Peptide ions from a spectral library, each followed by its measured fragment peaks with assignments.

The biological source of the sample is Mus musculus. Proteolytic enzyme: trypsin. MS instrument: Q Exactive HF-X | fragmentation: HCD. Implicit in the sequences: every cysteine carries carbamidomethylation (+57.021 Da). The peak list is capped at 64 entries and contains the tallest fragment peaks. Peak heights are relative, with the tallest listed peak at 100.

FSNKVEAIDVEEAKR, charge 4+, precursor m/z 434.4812
102.056 11 imm. E
110.072 11
120.081 100 imm. F
129.066 7
129.102 18
136.076 17
147.077 12
157.134 6
173.129 10
175.072 8
175.119 21 y(1)
185.165 7
187.108 7
201.124 7 internal VE-CO
207.113 12 a(2)
216.958 4
225.099 5
226.119 4
229.118 8 internal VE
235.108 5 b(2)
243.146 5 y(4)-H2O++
244.166 6
249.160 4
262.151 31
274.172 6
274.665 5
300.156 5 internal VEA
303.214 5 y(2)
307.667 4 y(5)-H2O++
329.183 5 internal EAK
366.207 9 y(6)++
367.203 6
367.536 14
374.252 7 y(3)
377.178 10
385.257 5
423.719 13 y(7)++
428.232 4
464.738 7
480.262 6 y(8)++
480.767 7
490.262 11
503.294 14 y(4)
505.253 4
508.252 7
515.781 6 y(9)++
529.949 9 y(14)+++
547.338 14
550.799 8
562.305 5
564.796 5
580.305 6 y(10)++
589.333 6
608.312 5
629.325 7
629.836 6 y(11)++
632.337 22 y(5)
657.366 5
714.318 5
720.373 7
731.407 7 y(6)
791.409 11
846.433 15 y(7)
857.438 5
Certainty: almost certain

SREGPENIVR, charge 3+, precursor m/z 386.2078
102.056 12 imm. E
110.072 36
112.051 6
120.081 41
127.087 10
129.102 45
130.087 7
136.064 6
136.076 100
147.113 12
155.082 8
158.093 7 y(1)-NH3
167.082 36
175.119 52 y(1)
185.093 7
193.098 10
203.104 7
215.607 6 b(4)++
217.173 6
217.306 14
223.108 7
232.141 17
264.131 12 b(5)++
274.188 54 y(2)
287.147 34
303.939 11
330.665 17
359.206 9
359.875 16
363.698 8
373.184 6 b(3)
412.191 12 b(4)-H2O
419.215 9
422.710 7
423.207 12
428.222 8
430.205 82 b(4)
434.219 22
436.232 16
448.224 8
455.268 10
464.756 18
471.928 6
484.292 11 y(4)-NH3
496.238 6
496.743 17
500.284 12
501.314 39 y(4)
503.793 25
516.256 6
520.769 13
529.282 27
545.255 10
562.280 6
573.293 7
595.318 15
612.348 11 y(5)-H2O
613.343 10
630.359 7 y(5)
641.319 6
643.414 6
656.298 15 b(6)
659.337 9
770.341 17 b(7)
Certainty: almost certain